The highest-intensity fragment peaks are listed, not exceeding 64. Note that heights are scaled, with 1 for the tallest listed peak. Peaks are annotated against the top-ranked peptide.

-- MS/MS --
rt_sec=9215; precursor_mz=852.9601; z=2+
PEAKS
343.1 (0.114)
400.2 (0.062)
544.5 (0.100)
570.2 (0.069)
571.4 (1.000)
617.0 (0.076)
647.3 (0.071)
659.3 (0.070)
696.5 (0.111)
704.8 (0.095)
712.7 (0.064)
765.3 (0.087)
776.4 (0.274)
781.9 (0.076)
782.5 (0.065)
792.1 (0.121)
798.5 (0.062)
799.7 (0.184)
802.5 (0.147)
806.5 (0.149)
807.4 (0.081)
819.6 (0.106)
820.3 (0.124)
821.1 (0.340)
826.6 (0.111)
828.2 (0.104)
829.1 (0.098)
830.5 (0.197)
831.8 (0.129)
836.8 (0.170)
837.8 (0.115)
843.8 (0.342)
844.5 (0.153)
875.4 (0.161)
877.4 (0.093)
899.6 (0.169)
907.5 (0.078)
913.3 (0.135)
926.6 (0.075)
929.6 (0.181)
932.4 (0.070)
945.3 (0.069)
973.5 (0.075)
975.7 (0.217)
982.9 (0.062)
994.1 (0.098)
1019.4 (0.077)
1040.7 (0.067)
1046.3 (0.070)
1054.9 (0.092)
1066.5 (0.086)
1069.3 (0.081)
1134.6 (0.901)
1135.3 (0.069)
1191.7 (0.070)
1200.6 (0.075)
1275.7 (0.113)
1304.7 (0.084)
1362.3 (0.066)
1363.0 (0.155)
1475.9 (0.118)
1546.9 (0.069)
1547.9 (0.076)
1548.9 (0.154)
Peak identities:
571.4 → y(5)
830.5 → y(8)
929.6 → y(9)
1275.7 → y(12)
343.1 → b(1)
647.3 → b(4)
776.4 → b(5)
875.4 → b(6)
932.4 → b(7)
1019.4 → b(8)
1134.6 → b(9)
1191.7 → b(10)
1304.7 → b(11)
1200.6 → y(11)-H2O
843.8 → prec-H2O++
Candidate: (tmt)-LSGC(cam)EVGSDGILLR
Confidence in the match: 0.99
Alternative assignments: none close
Elemental formula: C69[13C]4H126N19[15N]O24S
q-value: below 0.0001
Precursor neutral mass: 1703.906 Da
Residues the ladder does not order: G3-C4, L12-R14

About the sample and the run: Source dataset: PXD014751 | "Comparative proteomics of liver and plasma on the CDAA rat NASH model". The material is from Rattus norvegicus. Sample details: strain: Han Wistar (RjHan:WI); time: 12 weeks on diet; diet: CDAA and CSAA animals mixed in one TMT plex. Cleavage enzyme: trypsin. Note that the data were acquired on Orbitrap Fusion Lumos with CID fragmentation. Fragment masses are of low resolution, good to about 0.5 m/z.